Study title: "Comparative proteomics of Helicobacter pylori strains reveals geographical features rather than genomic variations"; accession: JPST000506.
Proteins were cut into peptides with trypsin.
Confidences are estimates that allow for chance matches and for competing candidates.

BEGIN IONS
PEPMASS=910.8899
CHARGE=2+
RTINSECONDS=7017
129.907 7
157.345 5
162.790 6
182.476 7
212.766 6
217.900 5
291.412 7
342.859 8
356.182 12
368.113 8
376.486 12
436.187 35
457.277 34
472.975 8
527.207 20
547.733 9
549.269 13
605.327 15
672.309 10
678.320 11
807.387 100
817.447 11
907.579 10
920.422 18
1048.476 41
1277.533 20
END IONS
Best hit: QTENANDGANQELC[Carbamidomethyl]EK, 90%
Formula: C70H113N23O32S | Calculated monoisotopic mass: 1819.7643 Da | Explained intensity: 36% | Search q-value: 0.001
Matched peaks: [(436.187, "y_3"), (549.269, "y_4"), (678.320, "y_5"), (920.422, "y_7"), (1048.476, "y_9"), (1277.533, "y_11"), (527.207, "b_5-17")]